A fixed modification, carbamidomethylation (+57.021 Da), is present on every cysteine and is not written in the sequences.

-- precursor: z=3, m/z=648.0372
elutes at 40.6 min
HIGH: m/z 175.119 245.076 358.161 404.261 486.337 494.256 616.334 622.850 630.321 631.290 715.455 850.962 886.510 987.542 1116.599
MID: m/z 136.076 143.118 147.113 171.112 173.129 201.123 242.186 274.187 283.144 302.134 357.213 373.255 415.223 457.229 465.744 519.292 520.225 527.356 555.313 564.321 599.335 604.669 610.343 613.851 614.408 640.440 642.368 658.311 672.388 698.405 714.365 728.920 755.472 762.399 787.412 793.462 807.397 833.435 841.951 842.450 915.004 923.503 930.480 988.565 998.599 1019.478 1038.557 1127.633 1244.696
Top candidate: LKDELVKETGNTQLVVR
Match probability: 99%
Modifications: none; Elemental formula: C84H148N24O28; Calculated monoisotopic mass: 1941.0895 Da; Precursor error: +0.1 ppm; Cleavages seen: 15 of 16; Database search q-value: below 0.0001; Protein: Retinol dehydrogenase 14 (100123849, A0A7M7TDV8); Protein positions: 105-121; Observed mass: 1941.090 Da; Order not shown by the fragments: G10-N11
Ion assignments: y1 = 175.119, b2 = 242.186, int DE = 245.076, y2 = 274.187, b3 = 357.213, int DEL = 358.161, y3 = 373.255, int DELV = 457.229, y4 = 486.337, b5 = 599.335, y16^3 = 610.343, y11-H2O^2 = 613.851, y5 = 614.408, y11^2 = 622.850, precursor-NH3^3 = 642.368, y12^2 = 672.388, b6 = 698.405, y6 = 715.455, y13^2 = 728.920, y14^2 = 793.462, y15-H2O^2 = 841.951, y15-NH3^2 = 842.450, y15^2 = 850.962, y8 = 886.510, y16^2 = 915.004, y9 = 987.542, y10 = 1116.599, y11 = 1244.696

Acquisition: Species: Nasonia vitripennis. Cleavage enzyme: trypsin. MS instrument: Q Exactive HF.